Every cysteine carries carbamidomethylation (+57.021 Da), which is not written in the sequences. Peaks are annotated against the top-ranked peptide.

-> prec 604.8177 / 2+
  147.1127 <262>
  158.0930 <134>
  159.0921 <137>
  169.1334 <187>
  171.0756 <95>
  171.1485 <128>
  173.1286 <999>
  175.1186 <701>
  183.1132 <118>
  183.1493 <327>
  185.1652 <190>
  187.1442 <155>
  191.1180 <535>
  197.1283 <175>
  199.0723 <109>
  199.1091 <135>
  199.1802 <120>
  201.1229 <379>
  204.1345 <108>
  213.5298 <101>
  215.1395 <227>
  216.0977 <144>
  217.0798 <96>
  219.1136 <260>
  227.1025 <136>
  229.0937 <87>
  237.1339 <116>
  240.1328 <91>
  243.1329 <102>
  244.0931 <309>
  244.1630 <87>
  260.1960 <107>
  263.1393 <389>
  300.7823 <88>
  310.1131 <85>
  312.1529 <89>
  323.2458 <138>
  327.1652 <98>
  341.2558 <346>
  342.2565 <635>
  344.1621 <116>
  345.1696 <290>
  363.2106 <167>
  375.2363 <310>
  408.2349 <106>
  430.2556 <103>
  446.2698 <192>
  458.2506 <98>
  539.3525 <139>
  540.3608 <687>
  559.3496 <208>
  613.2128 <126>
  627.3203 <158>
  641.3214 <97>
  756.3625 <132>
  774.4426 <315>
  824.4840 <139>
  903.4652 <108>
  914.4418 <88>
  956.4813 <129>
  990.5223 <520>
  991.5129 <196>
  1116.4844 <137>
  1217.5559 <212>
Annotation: y1-NH3 (158.09), y1 (175.12), a2 (191.12), b2 (219.11), y3 (375.24), y4 (446.27), y5 (559.35), y7 (774.44), y9 (990.52)
Peptide call: AFSENTLASIR, probability 99%
Mods: none
Precursor mass error: +0.9 ppm
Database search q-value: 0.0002
Source protein: Coagulation factor VII (F7, Q8K3U6)
Position in protein: 308-318
Precursor neutral mass: 1207.621 Da

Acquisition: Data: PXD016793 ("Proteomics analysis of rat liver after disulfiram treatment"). Source species: Rattus norvegicus. Experimental condition: strain: Sprague-Dawley; material: liver; treatment: disulfiram; dose: 100 mg/kg body weight; medium: standard diet; time: 12 weeks. Proteins were subjected to digestion with trypsin. Spectra were recorded on Q Exactive using HCD fragmentation.